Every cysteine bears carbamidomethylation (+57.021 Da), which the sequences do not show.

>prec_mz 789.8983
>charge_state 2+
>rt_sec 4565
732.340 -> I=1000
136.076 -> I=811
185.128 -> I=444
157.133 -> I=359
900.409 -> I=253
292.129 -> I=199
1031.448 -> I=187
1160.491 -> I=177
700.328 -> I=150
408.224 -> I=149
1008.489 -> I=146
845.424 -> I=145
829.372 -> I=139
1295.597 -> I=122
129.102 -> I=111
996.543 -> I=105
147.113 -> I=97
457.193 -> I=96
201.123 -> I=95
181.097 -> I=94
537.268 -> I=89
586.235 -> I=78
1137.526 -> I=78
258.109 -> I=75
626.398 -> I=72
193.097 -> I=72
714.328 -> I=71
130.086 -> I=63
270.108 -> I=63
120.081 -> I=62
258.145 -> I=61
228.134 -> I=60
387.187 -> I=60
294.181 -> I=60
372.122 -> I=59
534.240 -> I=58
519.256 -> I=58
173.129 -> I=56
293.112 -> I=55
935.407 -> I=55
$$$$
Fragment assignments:
129.10 → y1-H2O+
130.09 → y1-NH3+
136.08 → imm Y
147.11 → y1+
157.13 → a2+
185.13 → b2+
258.15 → y2-H2O+
293.11 → int EY
387.19 → y3-H2O+
457.19 → int PTEE
534.24 → y4+
586.24 → int PTEEE
714.33 → y6-H2O+
732.34 → y6+
845.42 → y7+
1008.49 → y8+
1137.53 → y9+
1295.60 → y11+
First choice: ALVGTEYIPTEEEK, firm
Modified residues: none
Calculated monoisotopic mass: 1577.7825 Da
Backbone bonds with an ion: 8 of 13
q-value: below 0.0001
Source protein: OCIA domain-containing protein 1 (LOC127354431, A0A8P4GFD8)
Organism: Dicentrarchus labrax
Precursor neutral mass: 1577.782 Da
Residues whose order the peaks leave open: A1-L2, G4-T5, P9-T10
Likely co-fragmented peptide: AGYQEMAEYENFK, charge 2, m/z 790.34; its peaks: b3+ 292.13, y2+ 294.18, y3+ 408.22, y4+ 537.27, y5+ 700.33, y6+ 829.37, y7+ 900.41, y8+ 1031.45, y9+ 1160.49

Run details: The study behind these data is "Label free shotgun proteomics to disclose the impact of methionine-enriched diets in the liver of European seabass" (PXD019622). Sample from Dicentrarchus labrax. For digestion, trypsin was used. The mass spectrometer was Q Exactive.